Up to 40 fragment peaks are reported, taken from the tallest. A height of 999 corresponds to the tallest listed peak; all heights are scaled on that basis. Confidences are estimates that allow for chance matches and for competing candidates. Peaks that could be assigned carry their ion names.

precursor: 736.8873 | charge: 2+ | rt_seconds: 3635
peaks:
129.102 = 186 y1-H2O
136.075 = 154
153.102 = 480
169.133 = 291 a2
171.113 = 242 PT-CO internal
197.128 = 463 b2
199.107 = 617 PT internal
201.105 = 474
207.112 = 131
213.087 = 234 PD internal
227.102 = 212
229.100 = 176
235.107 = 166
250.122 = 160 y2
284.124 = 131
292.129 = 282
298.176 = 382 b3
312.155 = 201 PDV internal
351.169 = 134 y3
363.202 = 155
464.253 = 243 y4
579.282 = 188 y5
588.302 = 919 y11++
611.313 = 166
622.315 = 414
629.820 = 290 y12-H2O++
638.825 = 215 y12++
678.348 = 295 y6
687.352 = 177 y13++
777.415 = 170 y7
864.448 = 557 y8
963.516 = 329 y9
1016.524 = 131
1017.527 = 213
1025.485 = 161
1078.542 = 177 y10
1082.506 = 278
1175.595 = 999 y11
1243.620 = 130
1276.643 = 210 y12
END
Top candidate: VPTPDVSVVDLTCK
How sure: secure
Modified residues: none
Elemental formula: C64H109N15O22S
Precursor mass error: +0.6 ppm
Bonds covered: 12 of 13
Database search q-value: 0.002

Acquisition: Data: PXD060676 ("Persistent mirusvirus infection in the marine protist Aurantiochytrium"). Cell pellets lysed in NP-40/deoxycholate buffer, benzonase-treated, SDS/DTT denatured, alkylated, bead-based (SP3-like) cleanup, trypsin/Lys-C digestion, SPE desalting; nanoLC C18 on Orbitrap Fusion Lumos, DDA or DIA with three gas-phase m/z range injections. Recorded for this sample: organism: Aurantiochytrium limacinum; strain: ATCC MYA-1381. The digestion used trypsin. Instrument: Orbitrap Fusion Lumos; fragmentation: HCD.